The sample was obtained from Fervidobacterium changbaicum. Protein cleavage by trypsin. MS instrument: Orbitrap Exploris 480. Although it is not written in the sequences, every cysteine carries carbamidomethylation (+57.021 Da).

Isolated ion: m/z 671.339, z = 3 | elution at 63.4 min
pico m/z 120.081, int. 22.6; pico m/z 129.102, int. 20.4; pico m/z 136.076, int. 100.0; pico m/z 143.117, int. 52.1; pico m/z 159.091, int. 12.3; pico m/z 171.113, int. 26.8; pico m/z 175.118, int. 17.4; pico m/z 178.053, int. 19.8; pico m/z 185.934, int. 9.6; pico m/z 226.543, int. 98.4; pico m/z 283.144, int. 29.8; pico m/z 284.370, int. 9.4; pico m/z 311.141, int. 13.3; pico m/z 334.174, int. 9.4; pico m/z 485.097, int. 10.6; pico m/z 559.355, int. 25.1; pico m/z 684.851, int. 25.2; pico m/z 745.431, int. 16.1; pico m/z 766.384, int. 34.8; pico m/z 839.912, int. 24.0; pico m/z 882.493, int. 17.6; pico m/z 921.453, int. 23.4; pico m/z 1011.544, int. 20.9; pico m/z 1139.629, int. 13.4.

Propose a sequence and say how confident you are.
AVYFYNDKEHWGTLIR
How sure: 0.99

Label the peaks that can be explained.
175.118 is y1+ +R | 559.355 is y5+ | 745.431 is y6+ +W | 882.493 is y7+ +H | 1011.544 is y8+ +E | 1139.629 is y9+ +K | 684.851 is y11++ +ND | 766.384 is y12++ +Y | 839.912 is y13++ +F | 921.453 is y14++ +Y | 171.113 is b2+ +AV | 334.174 is b3+ +Y | 143.117 is a2+ | 283.144 is YF-CO internal | 311.141 is YF internal | 120.081 is imm F | 136.076 is imm Y | 159.091 is imm W

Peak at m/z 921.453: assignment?
m/z 921.453 represents y14++, namely the last 14 residues (YFYNDKEHWGTLIR), charge 2+.

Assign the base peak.
At m/z 136.076 the ion is imm Y, which denotes the immonium ion of tyrosine.

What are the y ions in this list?
y1, y5, y6, y7, y8, y9, y11, y12, y13 and y14.

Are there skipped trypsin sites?
Yes: after K8 (1 in all).